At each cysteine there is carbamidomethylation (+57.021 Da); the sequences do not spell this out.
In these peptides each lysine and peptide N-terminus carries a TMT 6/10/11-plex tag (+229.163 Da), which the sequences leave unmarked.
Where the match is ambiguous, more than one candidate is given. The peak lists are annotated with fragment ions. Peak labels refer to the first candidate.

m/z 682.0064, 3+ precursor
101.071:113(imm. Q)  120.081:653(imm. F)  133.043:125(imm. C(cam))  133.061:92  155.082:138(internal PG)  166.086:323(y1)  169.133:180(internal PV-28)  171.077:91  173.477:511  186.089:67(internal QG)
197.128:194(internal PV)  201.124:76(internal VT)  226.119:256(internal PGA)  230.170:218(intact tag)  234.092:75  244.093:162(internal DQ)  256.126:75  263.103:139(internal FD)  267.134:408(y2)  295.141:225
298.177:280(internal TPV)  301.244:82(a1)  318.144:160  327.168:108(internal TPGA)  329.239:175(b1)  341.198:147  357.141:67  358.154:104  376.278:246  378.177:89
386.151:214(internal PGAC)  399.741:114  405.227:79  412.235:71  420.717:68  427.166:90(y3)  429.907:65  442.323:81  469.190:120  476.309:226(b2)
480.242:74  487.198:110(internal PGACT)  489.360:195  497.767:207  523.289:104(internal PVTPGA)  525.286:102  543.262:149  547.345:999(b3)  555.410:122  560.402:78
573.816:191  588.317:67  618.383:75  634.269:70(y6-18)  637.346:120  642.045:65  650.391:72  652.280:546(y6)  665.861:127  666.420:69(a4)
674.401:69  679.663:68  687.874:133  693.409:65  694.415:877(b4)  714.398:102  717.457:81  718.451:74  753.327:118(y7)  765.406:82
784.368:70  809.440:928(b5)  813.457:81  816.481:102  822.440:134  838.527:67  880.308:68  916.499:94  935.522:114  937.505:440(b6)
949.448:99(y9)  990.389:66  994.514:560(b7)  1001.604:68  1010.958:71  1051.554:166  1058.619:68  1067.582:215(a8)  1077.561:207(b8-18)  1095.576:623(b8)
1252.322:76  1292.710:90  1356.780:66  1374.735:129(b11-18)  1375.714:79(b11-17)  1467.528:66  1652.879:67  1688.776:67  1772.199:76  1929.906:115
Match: VFAFDQGTPVTPGACTF (near certain)
Modified residues: only the fixed ones
Formula: C91[13C]4H139N20[15N]O27S
Precursor mass error: -0.0 ppm
Share of listed intensity explained: 61%
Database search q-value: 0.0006
Peptide ends: one end was not made by the enzyme
Order not shown by the fragments: P9-V10, P12-A14

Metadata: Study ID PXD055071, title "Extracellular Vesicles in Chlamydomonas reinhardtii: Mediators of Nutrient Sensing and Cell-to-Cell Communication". This sample is of Chlamydomonas reinhardtii origin. Sample details: material: extracellular vesicles from culture medium. The proteins underwent trypsin digestion. Precursors were fragmented using HCD; instrument: Orbitrap Fusion.